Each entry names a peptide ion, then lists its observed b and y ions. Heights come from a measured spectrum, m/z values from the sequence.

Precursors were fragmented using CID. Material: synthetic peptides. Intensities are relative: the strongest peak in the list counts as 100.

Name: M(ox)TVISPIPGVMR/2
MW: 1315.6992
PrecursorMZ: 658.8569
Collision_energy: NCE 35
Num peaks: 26
249.0903 24 b2
306.1594 5 y2
336.6967 1 y6 2+
348.1588 36 b3
385.2231 1 y7 2+
405.2278 1 y3
428.7391 1 y8 2+
461.2428 32 b4
462.2493 7 y4
485.2811 2 y9 2+
534.8154 3 y10 2+
548.2748 21 b5
559.3021 66 y5
585.3392 4 y11 2+
645.3276 3 b6
672.3862 1 y6
758.4117 32 b7
769.4389 70 y7
855.4645 3 b8
856.4709 100 y8
912.4859 1 b9
969.5550 95 y9
1011.5543 6 b10
1068.6234 14 y10
1142.5948 4 b11
1169.6711 4 y11

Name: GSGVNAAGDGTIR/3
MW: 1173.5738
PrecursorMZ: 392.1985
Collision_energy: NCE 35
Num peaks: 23
145.0608 28 b2
175.1190 13 y1
195.1290 5 y3 2+
202.0822 1 b3
223.6397 2 y4 2+
281.1532 3 y5 2+
288.2030 7 y2
301.1506 96 b4
309.6639 17 y6 2+
345.1825 22 y7 2+
415.1936 12 b5
437.7225 20 y9 2+
446.2722 15 y4
486.2307 57 b6
487.2567 40 y10 2+
515.7675 100 y11 2+
557.2678 33 b7
559.2834 2 y12 2+
561.2991 6 y5
614.2892 7 b8
618.3206 25 y6
689.3577 1 y7
729.3162 1 b9

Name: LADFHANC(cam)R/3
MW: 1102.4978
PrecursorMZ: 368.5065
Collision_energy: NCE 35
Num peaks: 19
168.0784 1 y2 2+
175.1190 1 y1
185.1284 13 b2
225.0999 1 y3 2+
260.6185 1 y4 2+
292.6450 2 b5 2+
300.1554 3 b3
328.1635 1 b6 2+
329.1479 6 y5 2+
335.1496 1 y2
385.1850 1 b7 2+
402.6821 13 y6 2+
449.1925 2 y3
460.1956 100 y7 2+
465.2003 1 b8 2+
495.7141 87 y8 2+
520.2296 3 y4
584.2827 1 b5
657.2886 1 y5

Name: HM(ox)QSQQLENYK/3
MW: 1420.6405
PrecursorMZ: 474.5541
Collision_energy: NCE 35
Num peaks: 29
143.0544 1 b2 2+
147.1128 1 y1
155.5917 1 y2 2+
207.0837 1 b3 2+
212.6132 1 y3 2+
250.5997 6 b4 2+
277.1345 1 y4 2+
285.1016 3 b2
310.1761 6 y2
378.6583 2 b6 2+
413.1602 31 b3
424.2191 12 y3
461.7351 9 y7 2+
500.1922 33 b4
505.2511 3 y8 2+
553.2617 99 y4
556.7431 6 b9 2+
569.2804 1 y9 2+
628.2508 29 b5
638.2748 11 b10 2+
642.7981 1 y10 2+
666.3457 100 y5
756.3093 27 b6
794.4043 76 y6
869.3934 1 b7
922.4629 2 y7
998.4360 1 b8
1009.4949 1 y8
1112.4789 1 b9

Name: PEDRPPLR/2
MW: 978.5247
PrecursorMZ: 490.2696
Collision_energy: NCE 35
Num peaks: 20
175.1190 16 y1
227.1026 3 b2
241.6579 2 y4 2+
288.2030 1 y2
298.1454 1 b5 2+
319.7085 88 y5 2+
342.1296 5 b3
346.6718 2 b6 2+
377.2219 100 y6 2+
385.2558 3 y3
403.2138 2 b7 2+
441.7432 4 y7 2+
482.3085 82 y4
498.2307 10 b4
595.2834 1 b5
638.4097 2 y5
692.3362 1 b6
753.4366 1 y6
805.4203 24 b7
882.4792 1 y7